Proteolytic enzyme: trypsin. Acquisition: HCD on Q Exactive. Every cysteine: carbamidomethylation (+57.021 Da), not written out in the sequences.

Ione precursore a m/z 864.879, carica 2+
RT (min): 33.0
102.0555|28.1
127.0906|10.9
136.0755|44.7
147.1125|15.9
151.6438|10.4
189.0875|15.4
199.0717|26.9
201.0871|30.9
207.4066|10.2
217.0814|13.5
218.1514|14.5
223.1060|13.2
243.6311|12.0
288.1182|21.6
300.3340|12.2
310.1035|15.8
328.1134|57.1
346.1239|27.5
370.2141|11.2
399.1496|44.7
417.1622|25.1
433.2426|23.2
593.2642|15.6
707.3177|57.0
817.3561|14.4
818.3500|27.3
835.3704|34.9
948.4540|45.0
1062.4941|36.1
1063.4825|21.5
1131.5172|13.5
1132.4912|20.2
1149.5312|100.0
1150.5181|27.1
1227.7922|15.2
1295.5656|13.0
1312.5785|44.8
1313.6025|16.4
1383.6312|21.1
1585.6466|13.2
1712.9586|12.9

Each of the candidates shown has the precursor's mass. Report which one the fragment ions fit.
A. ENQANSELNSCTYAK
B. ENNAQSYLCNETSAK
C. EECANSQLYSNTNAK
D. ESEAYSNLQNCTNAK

Choice D, ESEAYSNLQNCTNAK.

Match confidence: firm
Marked peaks: 147.11 (y1 +K), 218.15 (y2 +A), 433.24 (y4 +TN), 593.26 (y5 +C), 707.32 (y6 +N), 835.37 (y7 +Q), 948.45 (y8 +L), 1062.49 (y9 +N), 1149.53 (y10 +S), 1312.58 (y11 +Y), 1383.63 (y12 +A), 217.08 (b2 +ES), 346.12 (b3 +E), 417.16 (b4 +A), 817.36 (y7-H2O), 818.35 (y7-NH3), 1131.52 (y10-H2O), 1132.49 (y10-NH3), 1295.57 (y11-NH3), 199.07 (b2-H2O), 328.11 (b3-H2O), 399.15 (b4-H2O), 102.06 (a1), 189.09 (a2), 201.09 (internal-EA), 288.12 (internal-SEA), 136.08 (imm(Y))